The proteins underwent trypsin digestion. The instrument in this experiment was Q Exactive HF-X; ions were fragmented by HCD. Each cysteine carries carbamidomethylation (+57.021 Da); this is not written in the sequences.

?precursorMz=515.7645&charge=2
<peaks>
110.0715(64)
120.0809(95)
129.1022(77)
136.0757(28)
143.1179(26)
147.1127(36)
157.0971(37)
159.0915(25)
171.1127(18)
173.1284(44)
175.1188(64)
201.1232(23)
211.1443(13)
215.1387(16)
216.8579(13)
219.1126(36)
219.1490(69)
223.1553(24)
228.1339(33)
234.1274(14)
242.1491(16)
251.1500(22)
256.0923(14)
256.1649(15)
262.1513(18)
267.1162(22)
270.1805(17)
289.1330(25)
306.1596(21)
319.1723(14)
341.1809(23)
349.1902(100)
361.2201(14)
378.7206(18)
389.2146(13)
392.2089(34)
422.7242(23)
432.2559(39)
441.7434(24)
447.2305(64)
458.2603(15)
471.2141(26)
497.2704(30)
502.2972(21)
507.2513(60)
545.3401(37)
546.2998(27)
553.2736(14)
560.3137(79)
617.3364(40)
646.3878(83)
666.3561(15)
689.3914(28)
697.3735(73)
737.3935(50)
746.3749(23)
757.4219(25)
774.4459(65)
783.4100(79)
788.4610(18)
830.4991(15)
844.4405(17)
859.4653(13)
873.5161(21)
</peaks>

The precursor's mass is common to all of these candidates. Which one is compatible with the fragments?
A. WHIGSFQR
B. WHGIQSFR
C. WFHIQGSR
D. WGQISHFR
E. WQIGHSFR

C
Match counts for b and y ions: 3 for A, 3 for B, 10 for C, 3 for D and 3 for E.

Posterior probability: 99%
Annotated peaks: y6++ (349.1902), Imm-F (120.0809), y5 (560.3137), y6 (697.3735), y4 (447.2305), y1 (175.1188), Imm-H (110.0715), p-NH3++ (507.2513), b3 (471.2141), Imm-W (159.0915), y7++ (422.7242), a2 (306.1596), y2 (262.1513), y7 (844.4405), y3 (319.1723)
Apparently also in the isolation window: GVVQTLAVSR [z=2] - b2 (157.0971), b3 (256.1649), y3 (361.2201), y4 (432.2559), y5 (545.3401), y6 (646.3878), y7 (774.4459), y8 (873.5161)